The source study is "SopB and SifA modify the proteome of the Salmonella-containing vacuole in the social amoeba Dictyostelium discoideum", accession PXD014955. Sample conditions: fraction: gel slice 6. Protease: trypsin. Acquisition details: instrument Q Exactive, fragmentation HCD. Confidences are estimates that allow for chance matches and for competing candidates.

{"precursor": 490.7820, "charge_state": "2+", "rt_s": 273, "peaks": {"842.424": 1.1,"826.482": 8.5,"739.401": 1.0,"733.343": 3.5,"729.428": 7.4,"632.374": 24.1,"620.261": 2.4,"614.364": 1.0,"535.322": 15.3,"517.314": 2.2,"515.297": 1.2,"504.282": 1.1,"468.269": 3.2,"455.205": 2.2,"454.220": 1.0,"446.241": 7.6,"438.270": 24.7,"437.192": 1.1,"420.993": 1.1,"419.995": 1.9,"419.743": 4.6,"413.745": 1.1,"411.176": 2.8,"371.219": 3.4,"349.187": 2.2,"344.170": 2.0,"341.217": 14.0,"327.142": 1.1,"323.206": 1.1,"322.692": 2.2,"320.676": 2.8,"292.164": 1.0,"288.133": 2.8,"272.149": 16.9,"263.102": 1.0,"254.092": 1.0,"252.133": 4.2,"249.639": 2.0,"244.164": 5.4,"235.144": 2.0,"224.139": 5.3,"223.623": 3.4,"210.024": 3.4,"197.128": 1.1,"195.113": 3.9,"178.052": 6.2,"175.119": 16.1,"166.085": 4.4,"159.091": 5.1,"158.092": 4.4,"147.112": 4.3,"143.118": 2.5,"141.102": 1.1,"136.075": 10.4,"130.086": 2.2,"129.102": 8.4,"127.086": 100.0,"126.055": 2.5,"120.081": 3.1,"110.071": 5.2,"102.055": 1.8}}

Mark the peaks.
m/z 127.086: a1
m/z 129.102: y1-H2O
m/z 130.086: y1-NH3
m/z 147.112: y1
m/z 195.113: internal-PP
m/z 224.139: a2
m/z 244.164: y2
m/z 252.133: b2
m/z 292.164: internal-PPP
m/z 323.206: y3-H2O
m/z 341.217: y3
m/z 349.187: b3
m/z 413.745: y8++
m/z 438.270: y4
m/z 446.241: b4
m/z 535.322: y5
m/z 632.374: y6
m/z 729.428: y7
m/z 826.482: y8

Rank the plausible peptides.
(cam)-PPPPPPPPK (90%)

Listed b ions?
b2, b3 and b4.

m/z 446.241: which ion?
The identity of the m/z 446.241 peak is b4: the first 4 residues (PPPP), charge 1+.

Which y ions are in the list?
y1, y2, y3, y4, y5, y6, y7 and y8.

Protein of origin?
Exocyst complex component 1 (exoc1, Q54NV1, Dictyostelium discoideum), residues 543 to 551; the same sequence is also encoded elsewhere (other genes: 7).